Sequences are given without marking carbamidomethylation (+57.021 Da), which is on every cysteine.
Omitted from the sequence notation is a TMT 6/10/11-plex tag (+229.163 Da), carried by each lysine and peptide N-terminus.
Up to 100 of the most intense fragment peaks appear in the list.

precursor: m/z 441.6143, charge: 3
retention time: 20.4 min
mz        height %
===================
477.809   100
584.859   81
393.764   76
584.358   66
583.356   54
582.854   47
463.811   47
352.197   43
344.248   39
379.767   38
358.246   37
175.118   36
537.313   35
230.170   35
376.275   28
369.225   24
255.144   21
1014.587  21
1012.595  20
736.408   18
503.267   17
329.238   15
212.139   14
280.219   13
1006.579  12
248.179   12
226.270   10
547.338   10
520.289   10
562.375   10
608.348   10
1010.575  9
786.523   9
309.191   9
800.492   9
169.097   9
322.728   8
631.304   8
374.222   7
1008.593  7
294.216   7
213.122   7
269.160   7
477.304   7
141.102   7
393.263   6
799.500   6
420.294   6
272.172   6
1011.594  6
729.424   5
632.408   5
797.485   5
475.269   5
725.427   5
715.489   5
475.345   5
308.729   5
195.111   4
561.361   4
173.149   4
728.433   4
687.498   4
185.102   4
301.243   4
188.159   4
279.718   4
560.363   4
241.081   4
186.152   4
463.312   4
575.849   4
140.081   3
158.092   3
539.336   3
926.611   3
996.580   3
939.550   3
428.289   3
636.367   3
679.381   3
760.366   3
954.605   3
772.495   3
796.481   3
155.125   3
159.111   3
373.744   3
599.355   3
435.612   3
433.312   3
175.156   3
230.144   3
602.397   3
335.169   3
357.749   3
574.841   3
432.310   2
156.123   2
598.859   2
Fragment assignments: b6++ = 477.809, b4++ = 393.764, y3-NH3 = 352.197, b3++ = 358.246, y1 = 175.118, y5 = 537.313, intact tag = 230.170, y3 = 369.225, y2-NH3 = 255.144, y8 = 736.408, y5-NH3 = 520.289, y6 = 608.348, b4 = 786.523, b2++ = 322.728, b1++ = 294.216, y5++ = 269.160, y2 = 272.172, b3 = 715.489, y1-NH3 = 158.092, a6 = 926.611, y7 = 679.381, b6 = 954.605, precursor-H2O+++ = 435.612
Peptide matches: {"KGAAPAPPR": "secure, 99%"}
Modified residues: only the fixed ones; Chemical formula: C54[13C]8H105N15[15N]2O14; Share of listed intensity explained: 38%; Cleavages seen: 7 of 8; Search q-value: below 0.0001; From protein: Treacle protein (TCOF1, Q13428); Precursor neutral mass: 1321.821 Da

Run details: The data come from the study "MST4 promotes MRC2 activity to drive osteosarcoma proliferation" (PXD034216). The sample material stems from Homo sapiens. Sample details: strain: SaOS-2; material: osteosarcoma cells; tmt mix: MST4 overexpression and empty vector control, three replicates each. Digestion was done with trypsin. Fragmentation was carried out by HCD, with Orbitrap Fusion as the instrument.